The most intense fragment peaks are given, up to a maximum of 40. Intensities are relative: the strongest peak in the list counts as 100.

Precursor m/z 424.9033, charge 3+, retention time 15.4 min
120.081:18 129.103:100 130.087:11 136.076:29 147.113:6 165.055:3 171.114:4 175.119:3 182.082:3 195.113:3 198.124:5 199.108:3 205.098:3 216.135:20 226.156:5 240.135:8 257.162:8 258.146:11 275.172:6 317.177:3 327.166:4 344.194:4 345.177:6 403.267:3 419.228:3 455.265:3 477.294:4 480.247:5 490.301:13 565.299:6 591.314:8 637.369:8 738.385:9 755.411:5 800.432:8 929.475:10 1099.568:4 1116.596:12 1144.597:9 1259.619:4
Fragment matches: 147.113 is y1 +K, 275.172 is y2 +Q, 403.267 is y3 +K, 490.301 is y4 +S, 637.369 is y5 +F, 800.432 is y6 +Y, 929.475 is y7 +E, 1144.597 is y9 +SK, 216.135 is b2 +KS, 129.103 is y1-18, 130.087 is y1-17, 257.162 is y2-18, 258.146 is y2-17, 198.124 is b2-18, 199.108 is b2-17, 455.265 is b4-18, 419.228 is precursor-17^3, 327.166 is int SKE-18, 344.194 is int SKQ, 345.177 is int SKE, 120.081 is immonium F, 136.076 is immonium Y
Putative peptide: KSKEYFSKQK 99%
Elemental formula: C58H93N15O17
Monoisotopic mass: 1271.6874 Da
Matched intensity: 75%
Order not fixed by the main ion series: none

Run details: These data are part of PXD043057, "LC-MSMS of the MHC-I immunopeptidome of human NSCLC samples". The sample under study is from Homo sapiens. Conditions of this sample: material: lung tumor tissue; clinical group: non-small cell lung carcinoma; extract: MHC class I immunoprecipitation (W6/32), eluted peptides. Sample preparation did not include digestion with a protease. The peptides were measured on orbitrap.